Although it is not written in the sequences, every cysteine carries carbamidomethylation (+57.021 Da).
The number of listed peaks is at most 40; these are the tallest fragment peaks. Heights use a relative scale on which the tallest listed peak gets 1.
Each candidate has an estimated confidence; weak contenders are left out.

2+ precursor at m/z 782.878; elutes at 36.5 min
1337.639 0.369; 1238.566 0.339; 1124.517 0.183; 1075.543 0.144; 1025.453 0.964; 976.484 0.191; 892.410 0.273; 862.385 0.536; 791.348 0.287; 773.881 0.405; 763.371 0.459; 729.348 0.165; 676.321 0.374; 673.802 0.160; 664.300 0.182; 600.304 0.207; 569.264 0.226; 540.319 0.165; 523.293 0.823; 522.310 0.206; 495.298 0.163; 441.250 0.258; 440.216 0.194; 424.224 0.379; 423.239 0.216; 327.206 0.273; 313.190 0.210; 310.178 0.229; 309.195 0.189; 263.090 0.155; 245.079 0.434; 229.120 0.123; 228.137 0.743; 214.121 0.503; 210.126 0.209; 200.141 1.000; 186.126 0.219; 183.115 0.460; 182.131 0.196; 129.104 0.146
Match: QVVNVYADGKEVED
Confidence: 0.90
Could also be: -
PTMs: none | Matched intensity: 76% | Backbone bonds with an ion: 8 of 13 | Stretches of unproven order: Q1-V2, G9-V12, E13-D14
Peak assignments:
1337.639 0.369 = y(12); 1238.566 0.339 = y(11); 1124.517 0.183 = y(10); 1075.543 0.144 = ?; 1025.453 0.964 = y(9); 976.484 0.191 = ?; 892.410 0.273 = ?; 862.385 0.536 = y(8); 791.348 0.287 = y(7); 773.881 0.405 = parent-H2O^2; 763.371 0.459 = ?; 729.348 0.165 = ?; 676.321 0.374 = y(6); 673.802 0.160 = ?; 664.300 0.182 = ?; 600.304 0.207 = ?; 569.264 0.226 = ?; 540.319 0.165 = b(5); 523.293 0.823 = b(5)-NH3; 522.310 0.206 = b(5)-H2O; 495.298 0.163 = ?; 441.250 0.258 = b(4); 440.216 0.194 = ?; 424.224 0.379 = b(4)-NH3; 423.239 0.216 = b(4)-H2O; 327.206 0.273 = b(3); 313.190 0.210 = int. VVN; 310.178 0.229 = b(3)-NH3; 309.195 0.189 = b(3)-H2O; 263.090 0.155 = y(2); 245.079 0.434 = y(2)-H2O; 229.120 0.123 = int. EV; 228.137 0.743 = b(2); 214.121 0.503 = int. VN; 210.126 0.209 = b(2)-H2O; 200.141 1.000 = a(2); 186.126 0.219 = int. GK; 183.115 0.460 = ?; 182.131 0.196 = ?; 129.104 0.146 = ?

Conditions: This one is from Homo sapiens. Fragmentation mode: HCD.